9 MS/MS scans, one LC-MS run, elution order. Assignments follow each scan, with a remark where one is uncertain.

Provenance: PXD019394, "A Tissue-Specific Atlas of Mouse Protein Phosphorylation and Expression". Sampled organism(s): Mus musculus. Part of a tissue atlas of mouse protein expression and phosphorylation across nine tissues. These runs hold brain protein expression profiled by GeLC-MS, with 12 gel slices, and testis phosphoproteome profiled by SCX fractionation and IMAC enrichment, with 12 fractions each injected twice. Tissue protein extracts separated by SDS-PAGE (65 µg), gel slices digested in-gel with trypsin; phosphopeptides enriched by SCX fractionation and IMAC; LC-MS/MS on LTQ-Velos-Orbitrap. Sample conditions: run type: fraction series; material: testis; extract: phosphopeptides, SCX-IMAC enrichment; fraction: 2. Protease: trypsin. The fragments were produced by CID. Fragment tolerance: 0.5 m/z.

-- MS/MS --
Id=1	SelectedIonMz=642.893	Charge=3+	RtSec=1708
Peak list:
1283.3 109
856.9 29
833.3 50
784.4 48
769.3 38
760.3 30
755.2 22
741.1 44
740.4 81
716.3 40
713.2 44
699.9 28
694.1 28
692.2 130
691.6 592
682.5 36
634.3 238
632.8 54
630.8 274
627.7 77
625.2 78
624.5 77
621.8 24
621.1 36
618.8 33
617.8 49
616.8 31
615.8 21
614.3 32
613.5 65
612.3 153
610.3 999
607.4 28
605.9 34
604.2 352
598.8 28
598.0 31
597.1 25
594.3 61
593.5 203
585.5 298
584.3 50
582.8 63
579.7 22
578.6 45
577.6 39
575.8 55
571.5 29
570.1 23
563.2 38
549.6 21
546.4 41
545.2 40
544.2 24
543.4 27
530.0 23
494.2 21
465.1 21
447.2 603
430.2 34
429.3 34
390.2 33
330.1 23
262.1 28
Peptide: LADDEGDS(ph)DSES(ph)VGQSR
How sure: 70%
Also possible: LADDEGDS(ph)DS(ph)ESVGQSR [20%]; LADDEGDSDS(ph)ES(ph)VGQSR [5%]
Localization is not certain.
Source protein: Tyrosine-protein kinase BAZ1B (Baz1b, Q9Z277)
Position in protein: 1457-1473
Organism: Mus musculus
Observed mass: 1925.657 Da
Assignments (best match): {"y2": 262.1, "y3": 390.2, "y4-H2O": 429.3, "y4": 447.2, "b10-H3PO4²⁺": 494.2, "b10²⁺": 543.4, "y5": 546.4, "p-H3PO4³⁺": 610.3, "b12²⁺ or b13-H3PO4²⁺": 691.6, "y12²⁺": 692.2, "y6": 713.2, "b7": 716.3, "b13²⁺": 740.4, "b14²⁺": 769.3, "b15-H3PO4²⁺": 784.4, "b15²⁺": 833.3, "b12-H3PO4": 1283.3}

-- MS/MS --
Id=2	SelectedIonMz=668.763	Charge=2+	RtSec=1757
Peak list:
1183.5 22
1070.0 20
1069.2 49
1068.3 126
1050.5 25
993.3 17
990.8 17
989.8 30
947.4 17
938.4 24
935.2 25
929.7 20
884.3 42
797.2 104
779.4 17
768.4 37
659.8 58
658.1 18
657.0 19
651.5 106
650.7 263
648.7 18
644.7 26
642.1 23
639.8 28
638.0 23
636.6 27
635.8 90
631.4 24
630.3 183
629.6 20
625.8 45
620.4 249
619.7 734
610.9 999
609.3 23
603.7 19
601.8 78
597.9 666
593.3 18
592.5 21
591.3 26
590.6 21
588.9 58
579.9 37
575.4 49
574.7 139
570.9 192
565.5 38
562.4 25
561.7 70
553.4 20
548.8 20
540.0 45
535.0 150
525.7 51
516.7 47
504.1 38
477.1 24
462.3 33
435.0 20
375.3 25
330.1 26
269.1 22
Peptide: TSPS(ph)SS(ph)PASLSR
How sure: 50%
Also possible: TS(ph)PSSS(ph)PASLSR [40%]; T(ph)SPSSS(ph)PASLSR [5%]
Localization is not certain.
Source protein: Choline-phosphate cytidylyltransferase A (Pcyt1a, P49586)
Position in protein: 342-353
Organism: Mus musculus
Observed mass: 1335.511 Da
Assignments (best match): {"y3": 375.3, "b4-H2O": 435.0, "y4": 462.3, "b5": 540.0, "y10²⁺": 574.7, "p-H3PO4²⁺": 619.7, "y6": 630.3, "y6+i": 631.4, "p-H2O²⁺": 659.8, "y7": 797.2, "y8": 884.3, "y10-H3PO4": 1050.5}

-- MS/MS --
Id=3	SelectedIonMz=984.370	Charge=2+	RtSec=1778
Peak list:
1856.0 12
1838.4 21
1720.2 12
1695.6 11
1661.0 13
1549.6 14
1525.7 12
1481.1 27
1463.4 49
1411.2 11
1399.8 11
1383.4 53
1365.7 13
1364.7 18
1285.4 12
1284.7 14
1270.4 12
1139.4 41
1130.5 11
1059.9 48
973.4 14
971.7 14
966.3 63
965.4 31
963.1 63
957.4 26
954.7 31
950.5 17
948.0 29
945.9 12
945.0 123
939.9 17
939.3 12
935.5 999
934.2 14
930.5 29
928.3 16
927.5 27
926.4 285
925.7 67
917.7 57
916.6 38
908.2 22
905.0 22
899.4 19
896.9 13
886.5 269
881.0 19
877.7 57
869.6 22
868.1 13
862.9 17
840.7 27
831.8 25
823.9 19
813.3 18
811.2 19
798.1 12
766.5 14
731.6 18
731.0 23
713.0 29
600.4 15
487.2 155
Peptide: GGGS(ph)C(cam)SGS(ph)VGGGGSGSLPSQR
How sure: 35%
Also possible: GGGSC(cam)S(ph)GS(ph)VGGGGSGSLPSQR [25%]; GGGS(ph)C(cam)SGSVGGGGS(ph)GSLPSQR [10%]; GGGSC(cam)S(ph)GSVGGGGS(ph)GSLPSQR [5%]
Localization is not certain.
Observed mass: 1966.725 Da
Assignments (best match): {"y4": 487.2, "b9-H3PO4": 811.2, "p-H3PO4²⁺": 935.5, "b10": 966.3, "b16-H3PO4": 1270.4, "y15-H3PO4": 1284.7, "b17-H3PO4": 1383.4, "b17-H2O": 1463.4, "b20-H3PO4": 1695.6}

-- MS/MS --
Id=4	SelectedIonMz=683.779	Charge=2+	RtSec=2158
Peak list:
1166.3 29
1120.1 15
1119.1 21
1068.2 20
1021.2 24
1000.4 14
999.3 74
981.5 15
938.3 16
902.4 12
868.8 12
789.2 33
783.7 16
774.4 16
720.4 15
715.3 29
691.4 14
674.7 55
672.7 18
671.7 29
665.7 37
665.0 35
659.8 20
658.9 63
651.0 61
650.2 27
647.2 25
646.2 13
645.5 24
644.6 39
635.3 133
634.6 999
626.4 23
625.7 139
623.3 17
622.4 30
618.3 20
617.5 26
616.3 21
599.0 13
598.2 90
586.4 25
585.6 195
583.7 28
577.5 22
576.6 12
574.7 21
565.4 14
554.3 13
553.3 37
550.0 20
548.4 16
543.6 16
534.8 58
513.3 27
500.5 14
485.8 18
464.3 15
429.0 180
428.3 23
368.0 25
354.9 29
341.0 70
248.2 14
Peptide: SLS(ph)PLS(ph)GTTDTK
How sure: 90%
Calculated monoisotopic mass: 1365.5466 Da
Explained intensity: 44%
Source protein: Apoptotic chromatin condensation inducer in the nucleus (Acin1, Q9JIX8)
Position in protein: 477-488
Organism: Mus musculus
Observed mass: 1365.543 Da
Order not fixed by the main ion series: S1-L2, P4-L5, G7-K12
Assignments: {"b3": 368.0, "y10-H3PO4²⁺": 534.8, "y10²⁺": 583.7, "y6": 622.4, "y6+i": 623.3, "p-H3PO4²⁺": 634.6, "b6-H3PO4": 647.2, "p-H2O²⁺": 674.7, "y7": 789.2, "y9": 999.3, "y9+i": 1000.4, "b10-H3PO4": 1021.2, "y10": 1166.3}

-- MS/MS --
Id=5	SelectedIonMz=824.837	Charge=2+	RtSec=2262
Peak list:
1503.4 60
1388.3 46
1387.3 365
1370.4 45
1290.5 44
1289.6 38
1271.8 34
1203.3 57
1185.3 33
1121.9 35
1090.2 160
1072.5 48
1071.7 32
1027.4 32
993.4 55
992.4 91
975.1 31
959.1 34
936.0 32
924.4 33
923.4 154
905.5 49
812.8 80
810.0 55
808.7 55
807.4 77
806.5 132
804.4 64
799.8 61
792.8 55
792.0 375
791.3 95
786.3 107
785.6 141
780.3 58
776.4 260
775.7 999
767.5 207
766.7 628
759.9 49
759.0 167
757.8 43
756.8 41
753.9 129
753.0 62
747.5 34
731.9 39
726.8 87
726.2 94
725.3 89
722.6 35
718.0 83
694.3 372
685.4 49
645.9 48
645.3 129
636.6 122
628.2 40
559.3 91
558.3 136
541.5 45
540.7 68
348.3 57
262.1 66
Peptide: TC(cam)PSLS(ph)PTS(ph)PLSNK
How sure: 98%
Calculated monoisotopic mass: 1647.6617 Da
Explained intensity: 41%
Source protein: E3 SUMO-protein ligase PIAS1 (Pias1, O88907)
Position in protein: 480-493
Organism: Mus musculus
Observed mass: 1647.659 Da
Order not fixed by the main ion series: T1-C2, P3-L5, P7-S9, P10-L11, S12-K14
Assignments: {"b2": 262.1, "y3": 348.3, "y5": 558.3, "b6-H3PO4": 628.2, "y12-H3PO4²⁺": 645.3, "y12²⁺": 694.3, "y6 or b7-H3PO4": 725.3, "b6": 726.2, "p-H3PO4²⁺": 775.7, "y8": 923.4, "y9-H3PO4": 992.4, "y9-H2O": 1072.5, "y9": 1090.2, "y10-H2O": 1185.3, "y12-H3PO4": 1289.6, "y12": 1387.3, "y12+i": 1388.3}

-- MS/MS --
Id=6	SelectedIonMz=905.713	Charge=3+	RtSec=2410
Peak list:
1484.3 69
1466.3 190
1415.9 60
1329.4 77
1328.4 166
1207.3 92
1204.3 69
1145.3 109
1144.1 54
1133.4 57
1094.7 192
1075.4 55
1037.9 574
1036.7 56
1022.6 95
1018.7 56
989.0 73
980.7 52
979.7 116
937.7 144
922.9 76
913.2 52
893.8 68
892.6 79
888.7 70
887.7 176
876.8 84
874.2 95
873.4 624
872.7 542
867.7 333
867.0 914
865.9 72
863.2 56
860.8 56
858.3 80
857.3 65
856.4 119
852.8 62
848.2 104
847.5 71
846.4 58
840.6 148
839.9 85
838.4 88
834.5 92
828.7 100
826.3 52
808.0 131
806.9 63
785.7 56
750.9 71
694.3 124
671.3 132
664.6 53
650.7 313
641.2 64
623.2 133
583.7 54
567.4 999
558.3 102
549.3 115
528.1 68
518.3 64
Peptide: (pyro)-QAEDTISNASSQLSS(ph)PPTS(ph)PQSSPR
How sure: 90%
Calculated monoisotopic mass: 2714.1110 Da
Explained intensity: 48%
Source protein: Rap guanine nucleotide exchange factor 2 (Rapgef2, Q8CHG7)
Position in protein: 1101-1125
Organism: Mus musculus
Observed mass: 2714.117 Da
Order not fixed by the main ion series: Q1-D4, S7-N8, S10-Q12, P17-T18, P20-R25
Assignments: {"y10-H3PO4²⁺": 518.3, "b5": 528.1, "y10²⁺": 567.4, "b6-H2O": 623.2, "b6": 641.2, "y11²⁺": 650.7, "y6": 671.3, "y12²⁺": 694.3, "y13²⁺": 750.9, "y7": 838.4, "b17-H3PO4²⁺": 839.9, "b16²⁺": 840.6, "p-H3PO4³⁺": 873.4, "b9": 913.2, "y17²⁺": 937.7, "y19-H3PO4²⁺": 989.0, "b20-H3PO4²⁺": 1022.6, "y19²⁺": 1037.9, "y20²⁺": 1094.7, "y10": 1133.4, "y21²⁺": 1145.3, "b13": 1328.4, "b13+i": 1329.4}

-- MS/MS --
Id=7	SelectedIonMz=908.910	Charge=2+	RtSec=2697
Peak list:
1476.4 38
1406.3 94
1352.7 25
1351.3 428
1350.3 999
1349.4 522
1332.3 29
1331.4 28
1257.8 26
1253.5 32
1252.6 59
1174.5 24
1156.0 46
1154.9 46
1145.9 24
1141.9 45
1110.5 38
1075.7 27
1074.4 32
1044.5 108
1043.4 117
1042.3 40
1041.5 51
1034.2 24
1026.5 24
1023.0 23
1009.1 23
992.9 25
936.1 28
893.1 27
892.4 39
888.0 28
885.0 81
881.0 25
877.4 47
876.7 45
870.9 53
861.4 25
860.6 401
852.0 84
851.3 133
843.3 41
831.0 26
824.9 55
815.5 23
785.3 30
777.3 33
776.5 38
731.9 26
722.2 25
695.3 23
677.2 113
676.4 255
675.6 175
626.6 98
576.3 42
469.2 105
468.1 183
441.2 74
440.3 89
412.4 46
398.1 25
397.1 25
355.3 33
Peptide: APWIPPNPTS(ph)PPAS(ph)PK
How sure: 95%
Calculated monoisotopic mass: 1815.7998 Da
Explained intensity: 33%
Observed mass: 1815.805 Da
Order not fixed by the main ion series: A1-W3, P6-N7, P8-T9, P11-K16
Assignments: {"b3": 355.3, "a4": 440.3, "b4": 468.1, "y11²⁺ or y12-H3PO4²⁺": 626.6, "y12²⁺": 675.6, "y6": 676.4, "y6+i": 677.2, "y13²⁺": 731.9, "b7": 776.5, "y7": 843.3, "y9": 1041.5, "b10-H3PO4": 1043.4, "y11": 1252.6, "y11+i": 1253.5, "y12-H2O": 1331.4, "y12": 1349.4}

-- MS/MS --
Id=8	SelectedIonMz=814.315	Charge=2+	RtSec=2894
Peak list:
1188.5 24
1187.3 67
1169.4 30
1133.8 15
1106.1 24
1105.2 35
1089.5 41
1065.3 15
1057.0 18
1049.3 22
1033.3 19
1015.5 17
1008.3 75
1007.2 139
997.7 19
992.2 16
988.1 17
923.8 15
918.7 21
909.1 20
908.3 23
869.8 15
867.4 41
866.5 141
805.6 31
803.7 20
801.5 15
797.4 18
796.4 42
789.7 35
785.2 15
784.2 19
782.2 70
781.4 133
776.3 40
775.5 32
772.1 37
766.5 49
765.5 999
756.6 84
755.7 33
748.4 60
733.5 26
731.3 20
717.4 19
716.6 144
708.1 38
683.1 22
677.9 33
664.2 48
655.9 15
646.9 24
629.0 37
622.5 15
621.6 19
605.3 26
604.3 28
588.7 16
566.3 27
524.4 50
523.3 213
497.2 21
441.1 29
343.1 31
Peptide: SGES(ph)PGS(ph)PFVSNFR
How sure: 85%
Also possible: S(ph)GESPGS(ph)PFVSNFR [15%]
Localization is not certain.
Calculated monoisotopic mass: 1626.6117 Da
Explained intensity: 60%
Observed mass: 1626.615 Da
Order not fixed by the main ion series: S1-E3, P5-S7, P8-V10, S11-R14
Assignments (best match): {"b4-H3PO4": 343.1, "b4": 441.1, "b6-H3PO4": 497.2, "y4": 523.3, "y4+i": 524.4, "y5-H2O": 604.3, "b7-H3PO4": 664.2, "y11²⁺": 677.9, "p-H3PO4²⁺": 765.5, "y7": 866.5, "y7+i": 867.4, "b9-H3PO4": 908.3, "b10-H3PO4": 1007.2, "b10-H3PO4+i": 1008.3, "y10-H3PO4": 1089.5, "b10": 1105.2, "b10+i": 1106.1, "y10-H2O": 1169.4, "y10": 1187.3, "y10+i": 1188.5}

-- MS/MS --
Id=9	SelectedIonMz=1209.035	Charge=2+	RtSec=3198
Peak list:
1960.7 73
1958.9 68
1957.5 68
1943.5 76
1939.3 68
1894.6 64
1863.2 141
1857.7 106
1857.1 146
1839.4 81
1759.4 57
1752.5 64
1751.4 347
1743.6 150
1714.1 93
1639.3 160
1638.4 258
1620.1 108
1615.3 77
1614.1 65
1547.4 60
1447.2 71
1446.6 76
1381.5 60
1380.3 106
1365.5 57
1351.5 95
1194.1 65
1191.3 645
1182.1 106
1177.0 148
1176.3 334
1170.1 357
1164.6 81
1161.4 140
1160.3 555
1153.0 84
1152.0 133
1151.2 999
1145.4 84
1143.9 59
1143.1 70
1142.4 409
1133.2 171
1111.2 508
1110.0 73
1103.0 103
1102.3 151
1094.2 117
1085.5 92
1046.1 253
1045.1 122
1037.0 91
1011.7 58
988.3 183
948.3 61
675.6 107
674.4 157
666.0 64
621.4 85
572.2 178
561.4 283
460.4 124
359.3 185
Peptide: LVNPLELGNS(ph)S(ph)SQDEITTPSR
How sure: 40%
Also possible: LVNPLELGNSS(ph)S(ph)QDEITTPSR [30%]; LVNPLELGNS(ph)SS(ph)QDEITTPSR [25%]
Localization is not certain.
Source protein: Synaptonemal complex protein 2 (Sycp2, Q9CUU3)
Position in protein: 447-467
Organism: Mus musculus
Observed mass: 2416.055 Da
Assignments (best match): {"y3": 359.3, "y4": 460.4, "y5": 561.4, "y6": 674.4, "y17-H3PO4²⁺": 948.3, "y18-H2O²⁺": 1037.0, "y18²⁺": 1046.1, "y19-H2O²⁺": 1094.2, "y19²⁺": 1103.0, "p-H3PO4²⁺": 1160.3, "y14": 1638.4, "y14+i": 1639.3, "b15": 1743.6, "y15": 1751.4, "y15+i": 1752.5, "b18-H3PO4": 1960.7}